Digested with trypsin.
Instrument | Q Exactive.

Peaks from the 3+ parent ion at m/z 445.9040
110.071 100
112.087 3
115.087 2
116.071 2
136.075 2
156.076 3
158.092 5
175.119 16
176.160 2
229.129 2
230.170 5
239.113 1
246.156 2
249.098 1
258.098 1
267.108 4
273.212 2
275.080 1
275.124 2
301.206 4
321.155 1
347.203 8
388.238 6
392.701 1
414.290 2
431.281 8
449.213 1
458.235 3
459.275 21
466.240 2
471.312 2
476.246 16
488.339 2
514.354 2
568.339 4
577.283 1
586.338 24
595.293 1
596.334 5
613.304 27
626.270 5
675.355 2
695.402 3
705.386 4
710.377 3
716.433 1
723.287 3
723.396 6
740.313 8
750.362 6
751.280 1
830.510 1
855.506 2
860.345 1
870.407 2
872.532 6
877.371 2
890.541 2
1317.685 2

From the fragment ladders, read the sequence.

The precursor is at m/z 445.9040, its charge is 3+, and its neutral mass is 1334.690 Da.

y series from the C-terminal end, starting value H2O + H+ (19.018):
y1 175.119: +156.101 = R
y2 246.156: +71.037 = A
y3 347.203: +101.047 = T
y4 476.246: +129.043 = E
y5 613.304: +137.058 = H
y6 750.362: +137.058 = H
Step from the last y ion to MH+: 585.34 = residues not identified by this step

b-ion series, N-terminus onward, starting at 1.007 (a proton):
b1 301.206: +300.199 = A with the terminal +229.16
b2 414.290: +113.084 = L/I
b3 471.312: +57.022 = G
b4 586.338: +115.026 = D
b5 723.396: +137.058 = H

It matches [TMT6plex]-ALGDHHETAR, which is 1334.689 Da by calculation. The ladders do not distinguish L from I.

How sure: 0.99
Peak identities: 110.07 (imm H) | 112.09 (imm R-NH3) | 158.09 (y(1)-NH3) | 175.12 (y(1)) | 229.13 (y(2)-NH3) | 230.17 (whole tag) | 239.11 (int HE-CO) | 246.16 (y(2)) | 249.10 (int HE-H2O) | 267.11 (int HE) | 273.21 (a(1)) | 275.12 (int HH) | 301.21 (b(1)) | 347.20 (y(3)) | 414.29 (b(2)) | 458.24 (y(4)-H2O) | 471.31 (b(3)) | 476.25 (y(4)) | 586.34 (b(4)) | 595.29 (y(5)-H2O) | 613.30 (y(5)) | 695.40 (a(5)) | 705.39 (b(5)-H2O) | 723.40 (b(5)) | 750.36 (y(6))